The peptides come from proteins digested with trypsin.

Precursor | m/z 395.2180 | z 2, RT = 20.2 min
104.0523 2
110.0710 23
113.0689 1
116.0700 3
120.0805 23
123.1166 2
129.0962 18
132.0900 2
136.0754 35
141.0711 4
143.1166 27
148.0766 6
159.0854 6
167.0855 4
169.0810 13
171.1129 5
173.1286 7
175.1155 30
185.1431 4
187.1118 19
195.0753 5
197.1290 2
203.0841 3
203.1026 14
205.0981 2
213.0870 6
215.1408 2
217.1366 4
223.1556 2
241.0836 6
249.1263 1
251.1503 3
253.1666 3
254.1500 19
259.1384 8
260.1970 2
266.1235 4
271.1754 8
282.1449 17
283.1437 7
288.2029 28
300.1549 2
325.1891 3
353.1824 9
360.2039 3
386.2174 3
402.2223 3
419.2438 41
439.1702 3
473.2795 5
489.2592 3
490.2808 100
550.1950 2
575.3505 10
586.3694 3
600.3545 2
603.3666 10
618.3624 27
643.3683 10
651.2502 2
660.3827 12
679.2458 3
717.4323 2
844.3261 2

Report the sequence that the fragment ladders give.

Precursor m/z 395.2180, charge 2+, neutral mass 788.421 Da.

y series read C-terminus first; origin at water plus a proton (19.018):
y2 288.2029: +269.1851 = a gap that fits L/I + R (order open)
y3 419.2438: +131.0409 = M
y4 490.2808: +71.0370 = A
y5 603.3666: +113.0858 = L/I
y6 660.3827: +57.0161 = G
From: last y ion; to: whole peptide (MH+); difference: 129.05 = E

Partial sequence: EGLAM[269.1851]. Mass does not tell L from I, so L stands for either.

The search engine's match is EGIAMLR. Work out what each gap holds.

LR accounts for the 269.1851 gap (calc. 269.185).
Calculated mass 788.421 Da; observed 788.421 Da.

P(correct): 0.99
Peak assignments: 490.2808 y4, 419.2438 y3, 288.2029 y2, 143.1166 internal GI-CO, 282.1449 b3-H2O, 660.3827 y6, 603.3666 y5, 353.1824 b4-H2O, 271.1754 y2-NH3, 171.1129 internal GI, 203.0841 internal AM, 104.0523 imm. M, 300.1549 b3